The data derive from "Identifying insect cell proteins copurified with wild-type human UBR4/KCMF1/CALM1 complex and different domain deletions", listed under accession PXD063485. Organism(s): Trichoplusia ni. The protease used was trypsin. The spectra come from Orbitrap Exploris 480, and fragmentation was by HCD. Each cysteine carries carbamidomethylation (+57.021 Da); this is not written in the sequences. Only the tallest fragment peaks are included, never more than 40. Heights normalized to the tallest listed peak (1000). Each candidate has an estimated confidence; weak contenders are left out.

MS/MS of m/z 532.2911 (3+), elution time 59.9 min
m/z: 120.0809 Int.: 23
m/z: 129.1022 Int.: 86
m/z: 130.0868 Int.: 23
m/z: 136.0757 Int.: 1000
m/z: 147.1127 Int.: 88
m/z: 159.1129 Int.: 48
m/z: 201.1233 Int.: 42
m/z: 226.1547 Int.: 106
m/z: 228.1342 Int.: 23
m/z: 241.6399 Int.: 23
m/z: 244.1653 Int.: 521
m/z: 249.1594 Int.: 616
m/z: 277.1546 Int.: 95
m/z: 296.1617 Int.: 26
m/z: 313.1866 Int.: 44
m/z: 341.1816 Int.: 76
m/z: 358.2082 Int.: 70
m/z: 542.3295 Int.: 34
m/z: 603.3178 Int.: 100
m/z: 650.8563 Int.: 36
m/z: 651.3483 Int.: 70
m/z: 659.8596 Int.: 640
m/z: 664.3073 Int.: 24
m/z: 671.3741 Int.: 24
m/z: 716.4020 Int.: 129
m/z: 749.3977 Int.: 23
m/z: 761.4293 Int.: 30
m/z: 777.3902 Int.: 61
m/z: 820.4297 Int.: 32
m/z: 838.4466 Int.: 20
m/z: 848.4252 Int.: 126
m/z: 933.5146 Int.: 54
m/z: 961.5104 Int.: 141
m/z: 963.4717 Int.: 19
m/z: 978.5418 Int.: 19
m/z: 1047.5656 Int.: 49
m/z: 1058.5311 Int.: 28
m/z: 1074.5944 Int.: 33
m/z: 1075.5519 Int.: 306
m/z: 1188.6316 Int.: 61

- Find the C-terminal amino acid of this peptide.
  It is lysine (K).

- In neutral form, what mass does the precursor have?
  The neutral mass is 1593.851 Da, from (m/z − 1.00728) × 3.

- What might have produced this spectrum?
  1) YILTRNYEALNPK [almost certain, 99%]

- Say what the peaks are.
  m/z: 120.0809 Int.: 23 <?>
m/z: 129.1022 Int.: 86 <y1-H2O>
m/z: 130.0868 Int.: 23 <y1-NH3>
m/z: 136.0757 Int.: 1000 <Y immonium>
m/z: 147.1127 Int.: 88 <y1>
m/z: 159.1129 Int.: 48 <?>
m/z: 201.1233 Int.: 42 <?>
m/z: 226.1547 Int.: 106 <y2-H2O>
m/z: 228.1342 Int.: 23 <internal-LN>
m/z: 241.6399 Int.: 23 <?>
m/z: 244.1653 Int.: 521 <y2>
m/z: 249.1594 Int.: 616 <a2>
m/z: 277.1546 Int.: 95 <b2>
m/z: 296.1617 Int.: 26 <?>
m/z: 313.1866 Int.: 44 <?>
m/z: 341.1816 Int.: 76 <y3-NH3>
m/z: 358.2082 Int.: 70 <y3>
m/z: 542.3295 Int.: 34 <y5>
m/z: 603.3178 Int.: 100 <y10²⁺>
m/z: 650.8563 Int.: 36 <y11-H2O²⁺>
m/z: 651.3483 Int.: 70 <y11-NH3²⁺>
m/z: 659.8596 Int.: 640 <y11²⁺>
m/z: 664.3073 Int.: 24 <?>
m/z: 671.3741 Int.: 24 <y6>
m/z: 716.4020 Int.: 129 <y12²⁺>
m/z: 749.3977 Int.: 23 <?>
m/z: 761.4293 Int.: 30 <b6>
m/z: 777.3902 Int.: 61 <?>
m/z: 820.4297 Int.: 32 <?>
m/z: 838.4466 Int.: 20 <?>
m/z: 848.4252 Int.: 126 <?>
m/z: 933.5146 Int.: 54 <?>
m/z: 961.5104 Int.: 141 <?>
m/z: 963.4717 Int.: 19 <?>
m/z: 978.5418 Int.: 19 <?>
m/z: 1047.5656 Int.: 49 <?>
m/z: 1058.5311 Int.: 28 <?>
m/z: 1074.5944 Int.: 33 <?>
m/z: 1075.5519 Int.: 306 <?>
m/z: 1188.6316 Int.: 61 <?>

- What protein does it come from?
  Chromodomain-helicase-DNA-binding protein Mi-2 homolog isoform X1 (LOC113504594, A0A7E5WPT3), residues 993 to 1005.

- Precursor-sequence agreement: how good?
  Referenced to the computed m/z of 532.2911, the error is 0.0 ppm.

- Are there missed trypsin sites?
  Missed sites: 1, after R5.